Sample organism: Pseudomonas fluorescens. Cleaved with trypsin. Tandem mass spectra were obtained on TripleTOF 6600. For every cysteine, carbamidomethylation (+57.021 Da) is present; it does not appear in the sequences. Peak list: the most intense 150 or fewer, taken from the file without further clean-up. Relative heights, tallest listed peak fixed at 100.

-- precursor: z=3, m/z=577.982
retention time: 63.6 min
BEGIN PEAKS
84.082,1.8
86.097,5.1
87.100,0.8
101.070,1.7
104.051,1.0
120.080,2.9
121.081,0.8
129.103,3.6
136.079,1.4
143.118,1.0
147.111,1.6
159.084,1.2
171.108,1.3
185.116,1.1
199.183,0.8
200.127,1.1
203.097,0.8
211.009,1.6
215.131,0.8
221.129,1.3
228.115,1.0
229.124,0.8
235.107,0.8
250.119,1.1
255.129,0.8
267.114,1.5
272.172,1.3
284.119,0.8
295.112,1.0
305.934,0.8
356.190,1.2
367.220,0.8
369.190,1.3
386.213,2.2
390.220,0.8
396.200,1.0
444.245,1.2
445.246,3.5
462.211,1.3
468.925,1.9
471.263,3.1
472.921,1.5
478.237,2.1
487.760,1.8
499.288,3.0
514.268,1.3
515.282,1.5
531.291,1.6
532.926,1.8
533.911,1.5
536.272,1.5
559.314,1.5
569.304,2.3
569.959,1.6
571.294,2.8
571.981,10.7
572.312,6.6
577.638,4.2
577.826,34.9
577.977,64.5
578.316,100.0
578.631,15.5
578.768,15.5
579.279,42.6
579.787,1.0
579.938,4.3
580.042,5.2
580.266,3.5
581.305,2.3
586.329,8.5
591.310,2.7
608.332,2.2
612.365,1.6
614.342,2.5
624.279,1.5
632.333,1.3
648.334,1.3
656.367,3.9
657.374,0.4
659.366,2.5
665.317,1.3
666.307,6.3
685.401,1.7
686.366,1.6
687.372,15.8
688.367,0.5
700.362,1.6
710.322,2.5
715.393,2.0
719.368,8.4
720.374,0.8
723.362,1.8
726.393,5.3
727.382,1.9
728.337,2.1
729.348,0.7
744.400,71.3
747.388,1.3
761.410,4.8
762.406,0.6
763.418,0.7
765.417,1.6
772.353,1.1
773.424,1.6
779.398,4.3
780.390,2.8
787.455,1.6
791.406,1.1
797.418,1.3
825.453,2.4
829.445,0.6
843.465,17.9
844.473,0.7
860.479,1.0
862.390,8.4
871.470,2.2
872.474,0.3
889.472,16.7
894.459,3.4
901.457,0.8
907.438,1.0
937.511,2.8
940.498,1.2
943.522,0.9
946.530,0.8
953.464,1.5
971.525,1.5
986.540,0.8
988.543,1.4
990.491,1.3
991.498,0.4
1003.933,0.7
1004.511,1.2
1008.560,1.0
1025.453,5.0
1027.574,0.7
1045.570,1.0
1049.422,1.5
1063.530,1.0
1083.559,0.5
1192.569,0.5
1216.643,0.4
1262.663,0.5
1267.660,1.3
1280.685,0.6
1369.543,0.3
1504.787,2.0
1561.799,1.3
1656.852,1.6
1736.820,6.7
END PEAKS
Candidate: AVKVESFQVGTSLNPR
Posterior probability: 50%
Alternatives: AVKVESFQVGTSINPR, probability 50%
The sequence fits with Ile and with Leu.
Observed mass: 1730.924 Da
Matched peaks, taking the likeliest candidate:
* 744.400 = y7
* 843.465 = y8
* 889.472 = b8
* 687.372 = y6
* 571.981 = precursor-H2O+++
* 586.329 = y5
* 572.312 = precursor-H2O+++ isotope
* 726.393 = y7-H2O
* 86.097 = imm. L/I
* 761.410 = b7
* 445.246 = b8++
* 499.288 = y4
* 120.080 = imm. F
* 614.342 = b6
* 825.453 = y8-H2O
* 569.304 = y5-NH3
* 608.332 = b12-H2O++
* 871.470 = b8-H2O
* 386.213 = y3
* 727.382 = y7-NH3
* 101.070 = imm. Q
* 971.525 = y9
* 988.543 = b9
* 369.190 = y3-NH3
* 272.172 = y2
* 1561.799 = y14
* 444.245 = int(KVES)
* 1045.570 = b10
* 143.118 = a2
* 87.100 = imm. L/I isotope
* 235.107 = int(SF)
* 844.473 = y8 isotope
* 872.474 = b8-H2O isotope